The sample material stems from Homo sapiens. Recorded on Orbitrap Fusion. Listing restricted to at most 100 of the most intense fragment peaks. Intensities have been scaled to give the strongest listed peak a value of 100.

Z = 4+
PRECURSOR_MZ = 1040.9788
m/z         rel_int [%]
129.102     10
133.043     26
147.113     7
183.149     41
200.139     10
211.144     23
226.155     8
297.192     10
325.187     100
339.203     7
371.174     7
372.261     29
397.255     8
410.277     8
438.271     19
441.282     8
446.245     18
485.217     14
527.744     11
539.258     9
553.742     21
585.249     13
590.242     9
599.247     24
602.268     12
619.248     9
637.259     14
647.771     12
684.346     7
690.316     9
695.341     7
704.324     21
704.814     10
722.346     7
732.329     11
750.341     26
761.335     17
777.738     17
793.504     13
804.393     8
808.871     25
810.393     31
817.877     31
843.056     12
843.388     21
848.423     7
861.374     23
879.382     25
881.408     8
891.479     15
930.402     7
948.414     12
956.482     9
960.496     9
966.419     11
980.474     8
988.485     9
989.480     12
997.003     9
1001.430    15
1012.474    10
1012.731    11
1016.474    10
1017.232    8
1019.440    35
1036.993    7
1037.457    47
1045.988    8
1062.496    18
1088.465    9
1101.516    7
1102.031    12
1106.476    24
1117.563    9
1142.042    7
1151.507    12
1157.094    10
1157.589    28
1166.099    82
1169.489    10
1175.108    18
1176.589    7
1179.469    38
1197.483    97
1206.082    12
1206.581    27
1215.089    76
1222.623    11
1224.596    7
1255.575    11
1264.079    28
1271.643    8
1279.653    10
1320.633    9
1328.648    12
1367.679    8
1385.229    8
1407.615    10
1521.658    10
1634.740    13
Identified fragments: y1 +K 147.113, y3 +PK 372.261, y4 +S[Phospho] 539.258, y7 +PVR 891.479, y7++ 446.245, y21++ 1264.079, y21+++ 843.056, y22++ +L 1320.633, b6 637.259, b7 +L 750.341, b8 +E 879.382, b9 +S 966.419, b10 +A 1037.457, b11 +C[Carbamidomethyl] 1197.483, b11++ 599.247, b12++ +P 647.771, b13 +L 1407.615, b13++ 704.324, b14 +N 1521.658, b14++ 761.335, b15 +L 1634.740, b15++ 817.877, b23++ 1255.575, y1-H2O 129.102, y4-H3PO4 441.282, y7-H3PO4 793.504, y7-H3PO4++ 397.255, y8-H3PO4 960.496, y11-H3PO4 1367.679, y11-H3PO4++ 684.346, y18-H3PO4++ 1045.988, y21-H3PO4++ 1215.089, y22-H3PO4++ 1271.643, y23-H3PO4++ 1328.648, b6-H2O 619.248, b7-H2O 732.329, b8-H2O 861.374, b9-H2O 948.414, b10-H2O 1019.440, b11-H2O 1179.469, b11-H2O++ 590.242, b15-H2O++ 808.871, a7 722.346, a11 1169.489, parent-H3PO4++++ 1016.474, int. PL-CO 183.149, int. PL 211.144, int. PK 226.155, int. PLN 325.187, int. PLQ 339.203, int. C[Carbamidomethyl]PL 371.174, int. PLNL 438.271, int. C[Carbamidomethyl]PLN 485.217, imm(C(cam)) 133.043, b13++ M+1 704.814, y21+++ M+1 843.388
Leading candidate: EGPTDHLESAC[Carbamidomethyl]PLNLPLQNNHTAADMYLS[Phospho]PVRS[Phospho]PKK, 98%
PTMs: carbamidomethylation on C11, phosphorylation on S29 and phosphorylation on S33; Calculated mass: 4159.8898 Da; Precursor error: -0.9 ppm; Matched intensity: 65%; Backbone bonds with an ion: 15 of 35; Residues the ladder does not order: E1-H6, P16-A23, A24-S29, P30-R32, P34-K35